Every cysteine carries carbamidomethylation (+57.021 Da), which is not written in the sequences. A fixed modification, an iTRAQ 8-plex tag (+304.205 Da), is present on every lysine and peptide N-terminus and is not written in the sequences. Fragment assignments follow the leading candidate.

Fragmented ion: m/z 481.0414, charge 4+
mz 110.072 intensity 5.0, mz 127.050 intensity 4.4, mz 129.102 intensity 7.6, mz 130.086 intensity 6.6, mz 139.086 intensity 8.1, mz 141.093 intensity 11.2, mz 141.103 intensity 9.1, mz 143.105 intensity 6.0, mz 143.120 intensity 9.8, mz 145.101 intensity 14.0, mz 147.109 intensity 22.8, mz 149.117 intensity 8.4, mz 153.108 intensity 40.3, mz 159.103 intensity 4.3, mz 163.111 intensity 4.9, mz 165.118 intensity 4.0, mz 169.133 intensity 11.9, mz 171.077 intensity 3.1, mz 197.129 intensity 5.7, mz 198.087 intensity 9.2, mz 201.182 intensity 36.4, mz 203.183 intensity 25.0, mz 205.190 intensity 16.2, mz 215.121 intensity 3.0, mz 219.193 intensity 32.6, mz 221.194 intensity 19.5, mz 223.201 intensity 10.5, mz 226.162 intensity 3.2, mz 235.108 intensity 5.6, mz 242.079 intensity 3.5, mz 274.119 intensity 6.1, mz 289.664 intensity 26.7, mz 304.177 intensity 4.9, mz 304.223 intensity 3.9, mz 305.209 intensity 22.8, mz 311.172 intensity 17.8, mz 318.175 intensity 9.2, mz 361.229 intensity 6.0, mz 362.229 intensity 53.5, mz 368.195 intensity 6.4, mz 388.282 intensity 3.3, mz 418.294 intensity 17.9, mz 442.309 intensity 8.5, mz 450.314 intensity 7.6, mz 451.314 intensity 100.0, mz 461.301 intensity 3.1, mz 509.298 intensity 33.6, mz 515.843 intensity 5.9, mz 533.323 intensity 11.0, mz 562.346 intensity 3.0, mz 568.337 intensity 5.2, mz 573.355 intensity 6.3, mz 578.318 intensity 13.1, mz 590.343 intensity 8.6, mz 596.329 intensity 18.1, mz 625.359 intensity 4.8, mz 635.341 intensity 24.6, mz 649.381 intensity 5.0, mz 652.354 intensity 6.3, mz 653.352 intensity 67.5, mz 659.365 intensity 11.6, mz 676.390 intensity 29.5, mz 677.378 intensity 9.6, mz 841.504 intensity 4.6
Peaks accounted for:
- y1+ +K, 451.314
- y1++, 226.162
- y2++ +K, 442.309
- y3++ +F, 515.843
- y4++ +D, 573.355
- b1+ +L, 418.294
- b2+ +D, 533.323
- b3+ +G, 590.343
- b4+ +S, 677.378
- b4-H2O+, 659.365
- a3+, 562.346
- a4+, 649.381
- whole tag, 305.209
Top hit: LDGSVDFKK (almost certain)
Modifications: only the fixed ones | Molecular formula: C66[13C]21H145N20[15N]3O24 | Precursor error: -4.3 ppm | Backbone bonds with an ion: 8 of 8 | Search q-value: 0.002 | Measured neutral mass: 1920.136 Da | Stretches of unproven order: none

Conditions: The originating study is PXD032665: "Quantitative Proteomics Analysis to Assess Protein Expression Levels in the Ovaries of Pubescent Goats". Organism(s): Capra hircus. Recorded for this sample: strain: Anhui white goat; material: ovary; itraq mix: prepubertal and pubertal ovaries. The protease used was trypsin. Instrument = Q Exactive HF.